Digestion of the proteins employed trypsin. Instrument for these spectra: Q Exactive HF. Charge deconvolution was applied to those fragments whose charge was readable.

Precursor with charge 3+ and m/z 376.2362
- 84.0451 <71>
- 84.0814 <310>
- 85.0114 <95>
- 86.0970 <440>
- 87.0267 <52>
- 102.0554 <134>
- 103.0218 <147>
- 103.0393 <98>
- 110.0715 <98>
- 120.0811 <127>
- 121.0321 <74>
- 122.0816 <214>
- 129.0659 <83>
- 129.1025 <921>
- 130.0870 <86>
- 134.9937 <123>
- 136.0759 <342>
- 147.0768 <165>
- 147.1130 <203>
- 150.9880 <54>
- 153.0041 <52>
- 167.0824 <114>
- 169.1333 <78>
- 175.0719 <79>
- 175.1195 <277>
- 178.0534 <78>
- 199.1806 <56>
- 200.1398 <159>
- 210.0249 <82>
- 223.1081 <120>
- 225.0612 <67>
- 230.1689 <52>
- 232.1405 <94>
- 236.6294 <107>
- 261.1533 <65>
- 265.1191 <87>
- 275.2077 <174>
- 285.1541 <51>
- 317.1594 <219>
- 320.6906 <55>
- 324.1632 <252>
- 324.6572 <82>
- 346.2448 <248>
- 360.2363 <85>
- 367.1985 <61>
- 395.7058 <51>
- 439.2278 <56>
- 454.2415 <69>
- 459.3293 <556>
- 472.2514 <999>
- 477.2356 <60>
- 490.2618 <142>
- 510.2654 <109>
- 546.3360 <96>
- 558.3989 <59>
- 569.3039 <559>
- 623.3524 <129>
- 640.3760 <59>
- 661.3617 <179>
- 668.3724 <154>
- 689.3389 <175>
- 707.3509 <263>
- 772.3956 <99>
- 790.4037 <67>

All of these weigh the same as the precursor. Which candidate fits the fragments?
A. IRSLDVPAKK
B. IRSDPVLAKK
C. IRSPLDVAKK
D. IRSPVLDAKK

B fits best.

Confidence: 99%
Peak assignments:
147.1130: y1+ +K
275.2077: y2+ +K
346.2448: y3+ +A
459.3293: y4+ +L
230.1689: y4++
558.3989: y5+ +V
472.2514: b4+
236.6294: b4++
569.3039: b5+ +P
285.1541: b5++
668.3724: b6+ +V
129.1025: y1-H2O+
130.0870: y1-NH3+
454.2415: b4-H2O+
640.3760: a6+
84.0814: immonium K-NH3
86.0970: immonium L/I